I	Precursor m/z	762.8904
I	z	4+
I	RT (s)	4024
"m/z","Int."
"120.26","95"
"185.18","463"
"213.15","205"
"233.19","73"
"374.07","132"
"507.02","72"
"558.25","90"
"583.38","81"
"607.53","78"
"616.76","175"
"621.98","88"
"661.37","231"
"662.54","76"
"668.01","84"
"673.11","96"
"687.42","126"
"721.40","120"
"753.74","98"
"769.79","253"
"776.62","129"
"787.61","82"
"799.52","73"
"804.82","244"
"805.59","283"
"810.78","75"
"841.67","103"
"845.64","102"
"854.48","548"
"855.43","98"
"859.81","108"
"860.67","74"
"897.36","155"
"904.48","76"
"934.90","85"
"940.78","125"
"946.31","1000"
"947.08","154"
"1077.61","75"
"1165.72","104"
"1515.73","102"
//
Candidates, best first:
- VLFEGRPLDGASVVATDGVNFKSEADQAR, high
Elemental formula: C132H210N38O45
Theoretical neutral mass: 3047.5312 Da
Explained intensity: 55%
Bond coverage: 12 of 28
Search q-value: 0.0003
Observed mass: 3047.532 Da
Residues whose order the peaks leave open: V1-L2, E4-P7, L8-S12, T16-D17, G18-V19, N20-F21, E24-D26, Q27-R29
Assignments:
m/z 120.26: immonium F
m/z 185.18: a2
m/z 213.15: b2
m/z 374.07: y3
m/z 583.38: y10++
m/z 621.98: b12++
m/z 661.37: y12++
m/z 769.79: y14++
m/z 776.62: y7
m/z 787.61: b23+++
m/z 799.52: b7
m/z 804.82: y15++
m/z 845.64: y16-H2O++
m/z 897.36: y26+++
m/z 904.48: y8
m/z 946.31: y27+++
m/z 1165.72: y10

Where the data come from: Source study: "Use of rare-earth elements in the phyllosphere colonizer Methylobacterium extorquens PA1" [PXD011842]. The sample was sourced from Methylorubrum extorquens PA1. Conditions of this sample: strain: PA1; material: bacterial cells. Proteins were subjected to digestion with trypsin. The fragmentation method was HCD, and the measurements were made on Orbitrap Fusion. MS2 resolution: low (0.5 m/z tolerance).